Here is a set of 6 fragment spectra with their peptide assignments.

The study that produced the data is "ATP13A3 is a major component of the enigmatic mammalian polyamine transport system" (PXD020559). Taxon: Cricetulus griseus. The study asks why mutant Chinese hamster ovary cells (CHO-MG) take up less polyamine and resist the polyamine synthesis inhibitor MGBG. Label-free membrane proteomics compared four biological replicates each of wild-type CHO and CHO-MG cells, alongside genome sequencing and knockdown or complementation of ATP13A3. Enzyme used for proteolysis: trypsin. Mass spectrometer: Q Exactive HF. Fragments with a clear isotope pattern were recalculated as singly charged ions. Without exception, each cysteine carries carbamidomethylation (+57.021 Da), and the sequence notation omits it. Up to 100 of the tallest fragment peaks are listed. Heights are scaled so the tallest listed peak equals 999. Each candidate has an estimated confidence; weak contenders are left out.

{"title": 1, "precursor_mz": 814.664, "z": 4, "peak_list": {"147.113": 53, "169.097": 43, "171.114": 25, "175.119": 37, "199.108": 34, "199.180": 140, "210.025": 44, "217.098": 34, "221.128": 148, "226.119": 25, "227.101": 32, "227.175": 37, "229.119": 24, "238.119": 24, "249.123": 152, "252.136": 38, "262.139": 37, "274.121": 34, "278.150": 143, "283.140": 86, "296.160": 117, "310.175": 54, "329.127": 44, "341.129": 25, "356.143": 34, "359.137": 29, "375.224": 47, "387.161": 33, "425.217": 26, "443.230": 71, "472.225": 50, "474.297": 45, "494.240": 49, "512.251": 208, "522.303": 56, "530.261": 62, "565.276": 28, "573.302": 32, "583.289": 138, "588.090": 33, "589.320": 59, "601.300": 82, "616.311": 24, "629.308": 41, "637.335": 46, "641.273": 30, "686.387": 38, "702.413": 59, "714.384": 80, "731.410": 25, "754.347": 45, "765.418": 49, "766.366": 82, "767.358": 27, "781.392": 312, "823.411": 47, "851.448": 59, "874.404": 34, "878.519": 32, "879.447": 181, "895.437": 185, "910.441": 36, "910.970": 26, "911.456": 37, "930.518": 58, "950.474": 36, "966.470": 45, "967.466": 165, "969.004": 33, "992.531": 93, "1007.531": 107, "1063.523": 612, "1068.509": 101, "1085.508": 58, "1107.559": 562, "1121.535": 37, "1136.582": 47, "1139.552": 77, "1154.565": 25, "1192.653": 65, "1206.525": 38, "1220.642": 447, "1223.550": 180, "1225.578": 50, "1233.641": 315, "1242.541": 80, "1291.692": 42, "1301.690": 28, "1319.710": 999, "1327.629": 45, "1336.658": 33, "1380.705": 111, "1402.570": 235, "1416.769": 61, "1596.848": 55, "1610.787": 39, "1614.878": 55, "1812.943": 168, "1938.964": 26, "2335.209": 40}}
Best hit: LSYHQHILDIVPPTFSALCPANPTCIYK (almost certain)
Modified residues: only the fixed ones
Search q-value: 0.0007
Neutral mass: 3254.627 Da
Interpreted peaks: [(1319.71, "b11+"), (1063.52, "y9+"), (1107.56, "b9+"), (1220.64, "b10+"), (781.39, "y6+"), (895.44, "y7+"), (879.45, "b7+"), (1223.55, "y10+"), (249.12, "int(TF)"), (221.13, "int(TF-CO)"), (278.15, "int(PPT-H2O)"), (199.18, "int(IL-CO)"), (583.29, "y4+"), (296.16, "int(PPT)"), (992.53, "b8+"), (283.14, "int(PAN)"), (601.30, "int(PPTFSA)"), (766.37, "b6+"), (443.23, "int(PPTF)"), (1192.65, "a10+"), (530.26, "int(PPTFS)"), (1416.77, "b12+"), (851.45, "a7+"), (1596.85, "b14-H2O+"), (1614.88, "b14+"), (310.18, "y2+"), (147.11, "y1+"), (472.23, "int(PTCI)"), (1136.58, "b20-H2O++"), (966.47, "y8+"), (329.13, "int(CPA)"), (169.10, "int(PA)"), (629.31, "b5+"), (1206.53, "y10-NH3+"), (227.18, "int(IL)"), (274.12, "int(LC)"), (199.11, "int(PT)"), (1336.66, "y11+"), (641.27, "int(PANPTC)"), (359.14, "int(PTC)"), (1301.69, "b11-H2O+"), (565.28, "y4-H2O+"), (171.11, "int(PT-CO)"), (341.13, "int(PTC-H2O)"), (229.12, "int(LD)")]

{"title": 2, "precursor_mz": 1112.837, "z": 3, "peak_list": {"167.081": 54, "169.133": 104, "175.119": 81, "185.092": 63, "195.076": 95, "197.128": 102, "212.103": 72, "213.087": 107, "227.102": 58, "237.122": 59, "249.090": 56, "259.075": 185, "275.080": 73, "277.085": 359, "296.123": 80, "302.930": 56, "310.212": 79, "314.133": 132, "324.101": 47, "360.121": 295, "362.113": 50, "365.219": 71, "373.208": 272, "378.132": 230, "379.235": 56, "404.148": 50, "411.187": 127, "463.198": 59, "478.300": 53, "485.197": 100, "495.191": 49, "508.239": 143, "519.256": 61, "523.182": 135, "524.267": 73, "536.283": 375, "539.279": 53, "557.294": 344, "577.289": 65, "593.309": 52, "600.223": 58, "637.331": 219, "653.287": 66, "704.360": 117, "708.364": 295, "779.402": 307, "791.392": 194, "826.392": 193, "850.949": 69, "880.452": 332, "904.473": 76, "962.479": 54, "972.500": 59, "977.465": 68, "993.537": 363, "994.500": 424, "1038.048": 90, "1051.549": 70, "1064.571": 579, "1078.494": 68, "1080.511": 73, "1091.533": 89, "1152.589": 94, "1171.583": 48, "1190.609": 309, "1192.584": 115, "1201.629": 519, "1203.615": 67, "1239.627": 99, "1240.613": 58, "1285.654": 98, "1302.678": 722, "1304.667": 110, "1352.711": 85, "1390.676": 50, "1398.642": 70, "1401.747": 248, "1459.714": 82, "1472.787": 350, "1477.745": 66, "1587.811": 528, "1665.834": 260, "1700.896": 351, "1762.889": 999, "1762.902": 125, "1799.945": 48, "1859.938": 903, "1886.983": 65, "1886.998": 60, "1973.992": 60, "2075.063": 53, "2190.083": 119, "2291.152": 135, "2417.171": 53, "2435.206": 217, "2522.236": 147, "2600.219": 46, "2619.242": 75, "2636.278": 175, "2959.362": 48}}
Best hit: M(ox)ETYCNSGSTDTSSVIDAVTHALTAATPYTR (almost certain)
Modified residues: oxidation on M1
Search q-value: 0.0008
Neutral mass: 3335.489 Da
Interpreted peaks: [(1302.68, "y12+"), (1064.57, "y10+"), (1587.81, "y15+"), (1201.63, "y11+"), (536.28, "y4+"), (993.54, "y9+"), (277.09, "b2+"), (1700.90, "y16+"), (1472.79, "y14+"), (880.45, "y8+"), (779.40, "y7+"), (360.12, "b3-H2O+"), (708.36, "y6+"), (1401.75, "y13+"), (378.13, "b3+"), (637.33, "y5+"), (2435.21, "y24+"), (259.08, "b2-H2O+"), (2636.28, "y26+"), (2522.24, "y25+"), (523.18, "b4-H2O+"), (2291.15, "y22+"), (314.13, "b3-CH4SO+"), (2190.08, "y21+"), (213.09, "b2-CH4SO+"), (1285.65, "y12-NH3+"), (1038.05, "y20++"), (175.12, "y1+"), (2619.24, "y26-NH3+"), (275.08, "int(CN)"), (850.95, "y16++"), (519.26, "y4-NH3+"), (1887.00, "y18+"), (249.09, "a2+"), (2417.17, "y24-H2O+"), (2075.06, "y20+"), (362.11, "int(CNS)"), (2959.36, "y28+"), (324.10, "int(YC)")]

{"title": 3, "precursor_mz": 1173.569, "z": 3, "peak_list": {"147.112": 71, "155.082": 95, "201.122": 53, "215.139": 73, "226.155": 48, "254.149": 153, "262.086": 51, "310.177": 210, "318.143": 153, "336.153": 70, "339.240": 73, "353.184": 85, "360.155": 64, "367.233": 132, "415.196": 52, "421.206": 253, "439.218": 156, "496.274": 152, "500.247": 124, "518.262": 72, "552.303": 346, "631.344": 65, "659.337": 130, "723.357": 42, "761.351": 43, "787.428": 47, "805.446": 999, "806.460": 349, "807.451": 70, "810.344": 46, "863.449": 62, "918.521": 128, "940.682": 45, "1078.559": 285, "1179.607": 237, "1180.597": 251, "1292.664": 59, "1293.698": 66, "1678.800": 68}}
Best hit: STFLSLMTSTASEAASYEFTTLTCIPGVIEYK (highly likely)
Modified residues: only the fixed ones
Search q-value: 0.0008
Neutral mass: 3517.685 Da
Interpreted peaks: [(805.45, "y7+"), (552.30, "y4+"), (1078.56, "y9+"), (421.21, "y3-H2O+"), (1179.61, "y10+"), (310.18, "y2+"), (439.22, "y3+"), (254.15, "int(PGV)"), (318.14, "b3-H2O+"), (496.27, "int(PGVIE)"), (367.23, "int(IPGV)"), (659.34, "int(PGVIEY)"), (918.52, "y8+"), (155.08, "int(PG)"), (215.14, "int(TL)"), (518.26, "b5-H2O+"), (147.11, "y1+"), (336.15, "b3+"), (631.34, "b6-H2O+"), (201.12, "int(LS)"), (262.09, "int(TC)"), (787.43, "y7-H2O+")]

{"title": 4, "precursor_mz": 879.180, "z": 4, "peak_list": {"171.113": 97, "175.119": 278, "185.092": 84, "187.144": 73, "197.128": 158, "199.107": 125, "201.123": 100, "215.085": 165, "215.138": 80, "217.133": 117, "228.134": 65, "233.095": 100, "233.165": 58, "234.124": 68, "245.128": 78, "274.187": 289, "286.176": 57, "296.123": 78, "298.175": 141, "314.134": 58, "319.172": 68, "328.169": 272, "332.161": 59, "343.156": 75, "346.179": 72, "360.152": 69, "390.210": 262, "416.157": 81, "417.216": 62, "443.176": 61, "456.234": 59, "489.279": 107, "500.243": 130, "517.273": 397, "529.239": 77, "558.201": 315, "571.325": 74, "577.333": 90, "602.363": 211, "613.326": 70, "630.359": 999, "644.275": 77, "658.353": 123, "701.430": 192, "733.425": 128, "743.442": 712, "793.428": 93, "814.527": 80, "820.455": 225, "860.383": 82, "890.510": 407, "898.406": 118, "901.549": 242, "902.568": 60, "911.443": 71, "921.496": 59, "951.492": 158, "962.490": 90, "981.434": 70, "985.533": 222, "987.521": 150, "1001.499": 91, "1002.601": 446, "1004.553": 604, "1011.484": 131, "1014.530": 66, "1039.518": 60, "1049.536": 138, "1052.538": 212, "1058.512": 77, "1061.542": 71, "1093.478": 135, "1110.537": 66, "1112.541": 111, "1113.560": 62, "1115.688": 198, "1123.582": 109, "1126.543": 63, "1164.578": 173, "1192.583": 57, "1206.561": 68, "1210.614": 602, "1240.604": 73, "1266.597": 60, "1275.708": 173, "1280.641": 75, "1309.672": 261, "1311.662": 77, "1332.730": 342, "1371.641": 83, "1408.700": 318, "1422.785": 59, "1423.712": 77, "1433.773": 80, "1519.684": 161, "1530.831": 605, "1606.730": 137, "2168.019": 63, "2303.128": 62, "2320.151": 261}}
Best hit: MTIAGTTDSPTDITSHPIPSEEDINFILNEVR (highly likely)
Modified residues: none
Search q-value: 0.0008
Neutral mass: 3512.691 Da
Interpreted peaks: [(630.36, "y5+"), (743.44, "y6+"), (1004.55, "y8+"), (1210.61, "y21-H2O++"), (890.51, "y7+"), (517.27, "y4+"), (558.20, "int(PSEED)"), (274.19, "y2+"), (175.12, "y1+"), (328.17, "b3-H2O+"), (215.09, "b2-H2O+"), (987.52, "y8-NH3+"), (298.18, "int(IPS)"), (500.24, "y4-NH3+"), (233.10, "b2+"), (860.38, "b9-H2O+"), (296.12, "int(PTD-H2O)"), (346.18, "b3+"), (911.44, "b18-H2O++"), (613.33, "y5-NH3+"), (417.22, "b4+"), (443.18, "int(PSEE)"), (314.13, "int(PTD)"), (286.18, "int(TIA)")]

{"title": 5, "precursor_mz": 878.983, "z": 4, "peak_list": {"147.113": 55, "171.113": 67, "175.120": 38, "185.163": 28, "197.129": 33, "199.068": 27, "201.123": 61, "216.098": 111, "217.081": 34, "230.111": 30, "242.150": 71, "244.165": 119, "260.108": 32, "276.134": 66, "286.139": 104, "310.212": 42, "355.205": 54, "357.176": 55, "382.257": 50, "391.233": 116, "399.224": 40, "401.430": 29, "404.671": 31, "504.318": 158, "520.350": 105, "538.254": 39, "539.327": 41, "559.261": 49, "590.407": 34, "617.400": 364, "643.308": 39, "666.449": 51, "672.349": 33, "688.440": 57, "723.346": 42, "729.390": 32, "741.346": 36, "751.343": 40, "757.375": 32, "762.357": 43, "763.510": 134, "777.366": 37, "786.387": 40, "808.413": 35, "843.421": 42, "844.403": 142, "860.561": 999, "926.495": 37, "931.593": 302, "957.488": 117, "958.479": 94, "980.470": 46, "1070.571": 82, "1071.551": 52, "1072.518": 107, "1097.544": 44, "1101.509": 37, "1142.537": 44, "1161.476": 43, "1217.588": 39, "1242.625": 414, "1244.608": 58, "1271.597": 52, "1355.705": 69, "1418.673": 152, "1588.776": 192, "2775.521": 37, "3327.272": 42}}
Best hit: AVDLSKDDLLGDILQDLNTDVSQIAPPPVLIPK (highly likely)
Modified residues: none
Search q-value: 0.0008
Neutral mass: 3511.903 Da
Interpreted peaks: [(860.56, "y8+"), (1242.63, "b12+"), (617.40, "int(PPPVLI)"), (931.59, "y9+"), (504.32, "int(PPPVL)"), (844.40, "b8+"), (763.51, "y7+"), (244.17, "y2+"), (957.49, "b9+"), (391.23, "int(PPPV)"), (216.10, "int(NT)"), (520.35, "int(PPVLI)"), (286.14, "b3+"), (1070.57, "b10+"), (242.15, "int(LQ)"), (1355.71, "b13+"), (171.11, "b2+"), (201.12, "int(LS)"), (357.18, "int(LQD)"), (147.11, "y1+"), (666.45, "y6+"), (382.26, "y7++"), (310.21, "int(PVL)"), (399.22, "b4+"), (217.08, "int(TD)"), (197.13, "int(PV)")]

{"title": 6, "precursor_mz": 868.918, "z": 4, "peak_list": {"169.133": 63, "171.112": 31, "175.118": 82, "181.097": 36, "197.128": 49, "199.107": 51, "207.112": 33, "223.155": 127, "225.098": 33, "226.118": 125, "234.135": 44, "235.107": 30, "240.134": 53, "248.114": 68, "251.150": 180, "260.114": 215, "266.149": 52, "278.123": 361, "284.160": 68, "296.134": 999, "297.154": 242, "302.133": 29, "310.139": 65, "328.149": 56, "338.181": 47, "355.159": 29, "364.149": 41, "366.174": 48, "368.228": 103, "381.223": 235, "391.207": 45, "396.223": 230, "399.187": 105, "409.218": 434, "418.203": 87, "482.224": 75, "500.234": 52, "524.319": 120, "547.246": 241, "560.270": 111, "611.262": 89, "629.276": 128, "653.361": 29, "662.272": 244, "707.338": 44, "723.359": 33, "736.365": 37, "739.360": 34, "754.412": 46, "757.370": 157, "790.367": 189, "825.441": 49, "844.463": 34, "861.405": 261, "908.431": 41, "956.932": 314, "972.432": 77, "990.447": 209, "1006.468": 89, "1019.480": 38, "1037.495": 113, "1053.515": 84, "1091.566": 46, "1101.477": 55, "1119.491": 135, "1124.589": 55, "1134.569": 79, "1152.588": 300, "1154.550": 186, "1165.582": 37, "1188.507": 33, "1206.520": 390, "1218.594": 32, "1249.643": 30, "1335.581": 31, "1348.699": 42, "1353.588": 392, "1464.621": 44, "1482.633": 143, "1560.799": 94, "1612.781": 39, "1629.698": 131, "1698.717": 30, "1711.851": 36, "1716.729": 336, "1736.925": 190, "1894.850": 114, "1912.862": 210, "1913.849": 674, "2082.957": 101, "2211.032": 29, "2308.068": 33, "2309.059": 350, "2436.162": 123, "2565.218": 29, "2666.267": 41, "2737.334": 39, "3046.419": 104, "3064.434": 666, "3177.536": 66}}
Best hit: ASHLPTEATEKPQAVPVSFEFSEEAKDENER (almost certain)
Modified residues: none
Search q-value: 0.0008
Neutral mass: 3471.643 Da
Interpreted peaks: [(296.13, "b3+"), (3064.43, "y27+"), (409.22, "b4+"), (1353.59, "y11+"), (1206.52, "y10+"), (278.12, "b3-H2O+"), (1716.73, "y14+"), (956.93, "y16++"), (861.41, "y7+"), (662.27, "y5+"), (297.15, "int(PQA)"), (547.25, "y4+"), (381.22, "a4+"), (396.22, "int(PQAV)"), (1912.86, "y16+"), (990.45, "y8+"), (790.37, "y6+"), (1154.55, "y20++"), (251.15, "int(HL)"), (1482.63, "y12+"), (1119.49, "y9+"), (1629.70, "y13+"), (629.28, "int(PTEATE)"), (223.16, "int(HL-CO)"), (226.12, "int(PQ)"), (2436.16, "y21+"), (1894.85, "y16-H2O+"), (1037.50, "b10+"), (560.27, "int(PVSFE)"), (399.19, "int(PTEA)"), (3046.42, "y27-H2O+"), (2082.96, "y18+"), (1560.80, "b15+"), (1006.47, "y17++"), (418.20, "y3+"), (175.12, "y1+"), (972.43, "y8-H2O+"), (284.16, "int(PVS)"), (3177.54, "y28+"), (310.14, "int(PTE-H2O)"), (169.13, "int(VP-CO)"), (328.15, "int(PTE)"), (1101.48, "y9-H2O+"), (266.15, "int(PVS-H2O)"), (500.23, "int(PTEAT)"), (199.11, "int(PT)"), (197.13, "int(VP)"), (338.18, "int(SHL)"), (391.21, "b4-H2O+"), (707.34, "int(PVSFEF)"), (1464.62, "y12-H2O+"), (364.15, "int(SFE)"), (2666.27, "y23+"), (1019.48, "b10-H2O+"), (736.37, "b7+"), (1165.58, "b11+"), (181.10, "int(PT-H2O)"), (1188.51, "y10-H2O+"), (225.10, "int(SH)"), (2308.07, "y20+"), (207.11, "int(SF-CO)"), (1218.59, "y21++"), (171.11, "int(AV)"), (1335.58, "y11-H2O+"), (235.11, "int(SF)"), (1698.72, "y14-H2O+"), (302.13, "int(TEA)"), (2211.03, "y19+"), (2565.22, "y22+")]